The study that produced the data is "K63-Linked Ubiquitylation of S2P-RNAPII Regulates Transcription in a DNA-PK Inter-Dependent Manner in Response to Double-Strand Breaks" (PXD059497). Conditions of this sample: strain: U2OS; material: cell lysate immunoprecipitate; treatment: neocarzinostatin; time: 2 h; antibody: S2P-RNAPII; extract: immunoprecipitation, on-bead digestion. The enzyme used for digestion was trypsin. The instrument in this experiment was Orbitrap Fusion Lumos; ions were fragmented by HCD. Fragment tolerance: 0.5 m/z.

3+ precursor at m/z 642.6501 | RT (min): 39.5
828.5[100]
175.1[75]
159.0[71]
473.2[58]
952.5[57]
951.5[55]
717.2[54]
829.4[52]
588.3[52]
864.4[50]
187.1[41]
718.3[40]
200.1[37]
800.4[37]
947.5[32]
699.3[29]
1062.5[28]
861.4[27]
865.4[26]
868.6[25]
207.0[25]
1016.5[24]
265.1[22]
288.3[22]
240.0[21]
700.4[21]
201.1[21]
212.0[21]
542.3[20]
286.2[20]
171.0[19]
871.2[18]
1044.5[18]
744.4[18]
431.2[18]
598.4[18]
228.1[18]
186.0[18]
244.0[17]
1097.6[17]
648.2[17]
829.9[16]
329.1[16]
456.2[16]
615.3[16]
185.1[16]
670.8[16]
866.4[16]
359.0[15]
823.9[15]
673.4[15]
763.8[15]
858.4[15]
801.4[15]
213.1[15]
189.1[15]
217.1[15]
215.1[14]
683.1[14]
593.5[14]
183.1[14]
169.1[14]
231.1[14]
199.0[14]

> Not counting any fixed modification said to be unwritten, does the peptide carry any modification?
Negative.

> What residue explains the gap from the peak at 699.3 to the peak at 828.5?
The gap comes to 129.2. The residue that fits is glutamate (E), residue mass 129.0.

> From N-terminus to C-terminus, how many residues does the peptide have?
Number of residues: 16.

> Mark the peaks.
175.1 -> y1 +R, 288.3 -> y2 +I, 473.2 -> y4 +NA, 588.3 -> y5 +D, 717.2 -> y6 +E, 864.4 -> y7 +F, 951.5 -> y8 +S, 187.1 -> b2 +SV, 699.3 -> b6, 828.5 -> b7 +E, 1062.5 -> b9 +FS, 169.1 -> b2-H2O, 1044.5 -> b9-H2O, 159.0 -> a2, 800.4 -> a7, 456.2 -> b4 or y4-NH3, 829.4 -> b7 iso1, 865.4 -> y7 iso1

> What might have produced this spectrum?
SVIRENEFSFEDNAIR [very strong]

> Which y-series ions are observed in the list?
y1, y2, y4, y5, y6, y7 and y8.

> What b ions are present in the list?
b2, b6, b7 and b9.

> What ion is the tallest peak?
At m/z 828.5 the ion is b7, which denotes the first 7 residues (SVIRENE), charge 1+.

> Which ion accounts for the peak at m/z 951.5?
Identity of m/z 951.5: y8 - the last 8 residues (SFEDNAIR), charge 1+.